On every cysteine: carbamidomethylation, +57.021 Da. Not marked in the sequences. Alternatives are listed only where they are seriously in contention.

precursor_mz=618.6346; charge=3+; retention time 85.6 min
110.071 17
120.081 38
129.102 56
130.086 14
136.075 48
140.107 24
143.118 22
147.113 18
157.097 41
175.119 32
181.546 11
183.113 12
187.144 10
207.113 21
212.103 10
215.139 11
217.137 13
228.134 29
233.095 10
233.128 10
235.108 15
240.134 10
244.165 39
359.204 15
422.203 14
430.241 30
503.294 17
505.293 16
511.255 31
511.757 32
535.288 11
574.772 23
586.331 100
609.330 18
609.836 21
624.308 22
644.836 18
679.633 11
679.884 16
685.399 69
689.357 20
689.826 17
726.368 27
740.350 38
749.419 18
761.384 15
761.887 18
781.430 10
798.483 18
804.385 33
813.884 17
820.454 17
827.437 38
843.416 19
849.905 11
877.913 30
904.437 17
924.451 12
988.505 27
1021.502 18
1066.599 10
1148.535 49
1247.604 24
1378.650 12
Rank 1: VGAFTMVCK(+56.03)DADEAKR
Conf.: probable
Also possible: none close
Mods: propionylation on K9
Molecular formula: C78H128N22O26S2
Theoretical neutral mass: 1852.8812 Da
Precursor error: +0.4 ppm
Matched intensity: 35%
Backbone bonds with an ion: 12 of 15
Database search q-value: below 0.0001
From protein: Aspartate aminotransferase, mitochondrial (GOT2, P00505)
Protein positions: 288-303
Annotated peaks:
110.071 17 ?
120.081 38 immonium F
129.102 56 a2
130.086 14 ?
136.075 48 ?
140.107 24 ?
143.118 22 ?
147.113 18 ?
157.097 41 b2
175.119 32 y1
181.546 11 ?
183.113 12 ?
187.144 10 ?
207.113 21 ?
212.103 10 ?
215.139 11 ?
217.137 13 ?
228.134 29 b3
233.095 10 ?
233.128 10 ?
235.108 15 ?
240.134 10 ?
244.165 39 ?
359.204 15 ?
422.203 14 ?
430.241 30 ?
503.294 17 y4
505.293 16 ?
511.255 31 ?
511.757 32 ?
535.288 11 ?
574.772 23 y9²⁺
586.331 100 ?
609.330 18 ?
609.836 21 ?
624.308 22 y10²⁺
644.836 18 ?
679.633 11 ?
679.884 16 ?
685.399 69 ?
689.357 20 y6
689.826 17 y11²⁺
726.368 27 ?
740.350 38 y12²⁺
749.419 18 ?
761.384 15 ?
761.887 18 ?
781.430 10 ?
798.483 18 ?
804.385 33 y7
813.884 17 y13²⁺
820.454 17 ?
827.437 38 ?
843.416 19 ?
849.905 11 ?
877.913 30 y15²⁺
904.437 17 ?
924.451 12 ?
988.505 27 y8
1021.502 18 ?
1066.599 10 ?
1148.535 49 y9
1247.604 24 y10
1378.650 12 y11

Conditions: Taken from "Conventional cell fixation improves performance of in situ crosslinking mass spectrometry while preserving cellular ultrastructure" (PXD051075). Species in the dataset: Escherichia coli and Homo sapiens. Proteins were subjected to digestion with trypsin. Fragmentation was carried out by HCD, with Orbitrap Eclipse as the instrument.